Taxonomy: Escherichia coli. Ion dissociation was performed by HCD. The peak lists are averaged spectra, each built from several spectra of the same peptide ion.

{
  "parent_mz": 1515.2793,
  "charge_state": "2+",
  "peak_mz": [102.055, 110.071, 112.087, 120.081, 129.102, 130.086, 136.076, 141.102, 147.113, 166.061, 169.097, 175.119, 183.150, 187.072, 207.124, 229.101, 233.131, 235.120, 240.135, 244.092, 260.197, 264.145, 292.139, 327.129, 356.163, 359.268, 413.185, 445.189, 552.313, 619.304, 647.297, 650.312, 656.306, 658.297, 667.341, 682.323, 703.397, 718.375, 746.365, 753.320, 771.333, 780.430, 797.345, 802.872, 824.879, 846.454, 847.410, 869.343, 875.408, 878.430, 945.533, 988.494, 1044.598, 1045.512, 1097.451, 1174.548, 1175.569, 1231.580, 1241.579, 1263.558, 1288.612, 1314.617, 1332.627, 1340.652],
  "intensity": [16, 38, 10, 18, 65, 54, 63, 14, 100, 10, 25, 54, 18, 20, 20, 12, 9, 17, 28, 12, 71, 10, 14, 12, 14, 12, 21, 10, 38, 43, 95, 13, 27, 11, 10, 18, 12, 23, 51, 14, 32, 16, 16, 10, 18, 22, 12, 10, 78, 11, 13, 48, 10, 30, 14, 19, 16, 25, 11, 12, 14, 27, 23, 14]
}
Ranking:
#1 EGASIGANAHIGPFC[Carbamidomethyl]IVGPHVEIGEGTVLK [strong]
Formula: C134H213N37O41S; Monoisotopic mass: 3028.5440 Da; Matched intensity: 31%; Bonds covered: 8 of 29; Protein match: Acyl-[acyl-carrier-protein]--UDP-N-acetylglucosamine O-acyltransferase (lpxA, P0A722); Protein positions: 16-45; Order not fixed by the main ion series: E1-G2, A3-P13, F14-H20, E22-I23, G24-T27
Assigned peaks: 147.11 (y1); 260.20 (y2); 129.10 (y1-H2O); 130.09 (y1-NH3); 110.07 (immonium H); 187.07 (b2); 682.32 (b8-H2O); 120.08 (immonium F); 1175.57 (b13); 102.06 (a1); 292.14 (int. GPH); 945.53 (y9); 244.09 (int. GEG); 703.40 (y7); 359.27 (y3); 327.13 (b4-H2O); 1044.60 (y10)